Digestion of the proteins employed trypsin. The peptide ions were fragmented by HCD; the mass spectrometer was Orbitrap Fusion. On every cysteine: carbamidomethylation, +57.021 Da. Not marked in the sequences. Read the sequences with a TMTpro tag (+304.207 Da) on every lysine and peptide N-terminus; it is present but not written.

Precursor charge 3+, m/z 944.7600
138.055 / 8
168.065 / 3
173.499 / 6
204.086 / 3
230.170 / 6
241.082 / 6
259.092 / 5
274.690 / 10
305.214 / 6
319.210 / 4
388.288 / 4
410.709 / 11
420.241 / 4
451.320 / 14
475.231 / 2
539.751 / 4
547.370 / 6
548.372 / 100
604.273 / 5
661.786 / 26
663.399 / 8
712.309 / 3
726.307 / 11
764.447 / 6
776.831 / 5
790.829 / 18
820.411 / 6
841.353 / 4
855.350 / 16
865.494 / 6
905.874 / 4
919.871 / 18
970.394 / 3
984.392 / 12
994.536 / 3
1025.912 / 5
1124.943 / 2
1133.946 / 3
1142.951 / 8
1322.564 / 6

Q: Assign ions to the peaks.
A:
mz,ion
451.32,y1 +K
548.37,y2 +P
274.69,y2++
663.40,y3 +D
764.45,y4 +T
865.49,y5 +T
994.54,y6 +E
420.24,b1 +D
820.41,b4 +RED
410.71,b4++
475.23,b5++ +E
539.75,b6++ +E
604.27,b7++ +E
1322.56,b8 +D
661.79,b8++
726.31,b9++ +E
790.83,b10++ +E
855.35,b11++ +E
919.87,b12++ +E
984.39,b13++ +E
1142.95,b16++ +TTD
1025.91,b14-H2O++
1133.95,b16-H2O++
241.08,int. EE-H2O
259.09,int. EE
305.21,whole tag

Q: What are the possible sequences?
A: DREDEEEDEEEEETTDPK
Reliability: almost certain

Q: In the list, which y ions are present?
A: y1, y2, y3, y4, y5 and y6.

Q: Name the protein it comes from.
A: 1-phosphatidylinositol 4,5-bisphosphate phosphodiesterase beta-3 (Plcb3, Q99JE6), residues 553 to 570.

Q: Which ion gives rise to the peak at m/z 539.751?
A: Identity of m/z 539.751: b6++ - the first 6 residues (DREDEE), charge 2+.